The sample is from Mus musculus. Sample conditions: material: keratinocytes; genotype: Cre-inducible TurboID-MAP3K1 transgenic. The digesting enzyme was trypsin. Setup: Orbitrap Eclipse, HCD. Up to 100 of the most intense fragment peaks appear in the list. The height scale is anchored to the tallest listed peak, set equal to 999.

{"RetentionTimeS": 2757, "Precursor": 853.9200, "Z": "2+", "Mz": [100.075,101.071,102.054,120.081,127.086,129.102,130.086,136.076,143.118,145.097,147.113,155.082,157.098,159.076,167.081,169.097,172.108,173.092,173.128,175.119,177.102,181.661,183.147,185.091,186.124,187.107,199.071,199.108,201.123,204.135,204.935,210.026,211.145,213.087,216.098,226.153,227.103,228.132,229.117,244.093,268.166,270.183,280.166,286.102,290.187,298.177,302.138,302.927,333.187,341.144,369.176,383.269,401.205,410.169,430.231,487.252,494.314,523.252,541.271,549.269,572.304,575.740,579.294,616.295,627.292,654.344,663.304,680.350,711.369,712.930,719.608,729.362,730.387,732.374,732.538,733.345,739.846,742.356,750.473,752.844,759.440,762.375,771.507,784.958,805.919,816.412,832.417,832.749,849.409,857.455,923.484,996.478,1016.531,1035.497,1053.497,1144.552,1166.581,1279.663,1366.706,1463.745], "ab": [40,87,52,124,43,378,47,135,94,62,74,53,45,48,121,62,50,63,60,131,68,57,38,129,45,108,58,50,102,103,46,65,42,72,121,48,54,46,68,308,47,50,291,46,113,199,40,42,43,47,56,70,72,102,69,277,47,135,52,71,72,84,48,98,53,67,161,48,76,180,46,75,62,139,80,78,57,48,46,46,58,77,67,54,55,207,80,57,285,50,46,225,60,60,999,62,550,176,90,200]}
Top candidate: (+57.02)-ADPSLLGFSVNASSER
P(correct): 55%
Not ruled out: AD(+57.02)PSLLGFSVNASSER 20%
Positional isomers that this scan does not fully resolve.
Matched peaks, taking the likeliest candidate: 175.119 is y1; 549.269 is y5; 663.304 is y6; 762.375 is y7; 849.409 is y8; 996.478 is y9; 1053.497 is y10; 1166.581 is y11; 1279.663 is y12; 1366.706 is y13; 1463.745 is y14; 732.374 is y14 2+; 244.093 is b2; 341.144 is b3; 541.271 is b5; 654.344 is b6; 711.369 is b7; 1035.497 is y10-H2O; 410.169 is b4-H2O; 523.252 is b5-H2O; 101.071 is a1; 216.098 is a2; 157.098 is internal PS-CO; 159.076 is internal AS; 167.081 is internal PS-H2O; 169.097 is internal SV-H2O; 173.128 is internal SL-CO; 185.091 is internal PS; 187.107 is internal SV; 201.123 is internal SL; 213.087 is internal DP; 280.166 is internal PSL-H2O; 298.177 is internal PSL; 102.054 is Imm-E; 120.081 is Imm-F